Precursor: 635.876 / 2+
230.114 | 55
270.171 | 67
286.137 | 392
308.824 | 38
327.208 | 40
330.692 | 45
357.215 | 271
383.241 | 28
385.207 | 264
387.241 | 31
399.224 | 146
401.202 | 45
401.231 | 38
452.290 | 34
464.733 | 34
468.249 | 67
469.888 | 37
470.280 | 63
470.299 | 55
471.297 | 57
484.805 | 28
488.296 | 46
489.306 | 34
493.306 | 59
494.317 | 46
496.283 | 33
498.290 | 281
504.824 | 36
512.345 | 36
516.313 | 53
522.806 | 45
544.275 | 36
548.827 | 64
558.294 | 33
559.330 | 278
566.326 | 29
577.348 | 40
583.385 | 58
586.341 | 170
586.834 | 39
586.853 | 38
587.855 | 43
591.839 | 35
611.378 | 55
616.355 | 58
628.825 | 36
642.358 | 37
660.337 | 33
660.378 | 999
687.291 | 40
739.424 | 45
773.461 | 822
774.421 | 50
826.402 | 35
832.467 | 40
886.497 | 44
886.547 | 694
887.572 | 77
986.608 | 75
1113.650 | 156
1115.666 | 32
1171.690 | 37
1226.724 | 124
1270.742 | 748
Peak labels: b3 286.137 | y5^2+ 330.692 | a4 357.215 | b4 385.207 | y6^2+ 387.241 | int GEVI 399.224 | y3-H2O 470.280 | a5 470.299 | y8-NH3^2+ 484.805 | y3 488.296 | y8^2+ 493.306 | b5 498.290 | b10^2+ 548.827 | y4 559.330 | y10-H2O^2+ 577.348 | a6 583.385 | y10^2+ 586.341 | b6 611.378 | y5-H2O 642.358 | y5 660.378 | y6 773.461 | y7 886.547 | y10 1171.690 | prec 1270.742
Proposed peptide: VGEVIITAQK[+57.0215]R (prob. 0.70)
Observed mass: 1269.737 Da

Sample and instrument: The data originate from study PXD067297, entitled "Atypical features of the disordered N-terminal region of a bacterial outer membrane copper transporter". Sample organism: Caulobacter vibrioides NA1000. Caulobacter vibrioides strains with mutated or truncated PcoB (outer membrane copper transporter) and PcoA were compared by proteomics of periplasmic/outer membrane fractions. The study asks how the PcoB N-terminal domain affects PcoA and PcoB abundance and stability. Conditions of this sample: strain: NA1000; medium: PYE. Cleavage enzyme: trypsin. For these measurements the instrument was timsTOF Pro.